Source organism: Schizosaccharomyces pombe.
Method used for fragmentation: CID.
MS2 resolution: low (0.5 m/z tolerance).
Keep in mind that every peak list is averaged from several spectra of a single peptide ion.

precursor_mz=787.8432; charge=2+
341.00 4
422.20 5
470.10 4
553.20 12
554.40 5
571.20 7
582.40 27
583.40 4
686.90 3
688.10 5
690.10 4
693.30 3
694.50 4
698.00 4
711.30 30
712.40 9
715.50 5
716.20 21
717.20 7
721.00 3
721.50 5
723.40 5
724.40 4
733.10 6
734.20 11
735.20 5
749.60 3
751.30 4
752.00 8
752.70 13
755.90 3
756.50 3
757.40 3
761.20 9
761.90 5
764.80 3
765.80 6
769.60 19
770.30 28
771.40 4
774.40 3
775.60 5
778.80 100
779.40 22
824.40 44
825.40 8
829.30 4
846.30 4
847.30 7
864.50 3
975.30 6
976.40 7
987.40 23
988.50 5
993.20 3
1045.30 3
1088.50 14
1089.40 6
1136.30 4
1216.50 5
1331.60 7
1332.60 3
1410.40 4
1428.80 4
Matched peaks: 422.20 (y3 +FQK), 582.40 (y4 +C(cam)), 711.30 (y5 +E), 824.40 (y6 +L), 987.40 (y7 +Y), 1088.50 (y8 +T), 1216.50 (y9 +Q), 1331.60 (y10 +D), 751.30 (b6), 864.50 (b7 +L), 693.30 (y5-18), 470.10 (b4-17), 571.20 (b5-17), 734.20 (b6-17), 846.30 (b7-18), 847.30 (b7-17), 976.40 (b8-17), 778.80 (prec-18^2), 583.40 (y4 13C), 712.40 (y5 13C), 735.20 (b6-17 13C), 825.40 (y6 13C), 988.50 (y7 13C), 1089.40 (y8 13C), 1332.60 (y10 13C)
What it could be:
1) QDDQTYLEC(cam)FQK (prob. 0.99)
Calculated mass: 1573.6719 Da
Explained intensity: 57%
Bonds covered: 8 of 11
Residues the ladder does not order: Q1-D2, F10-K12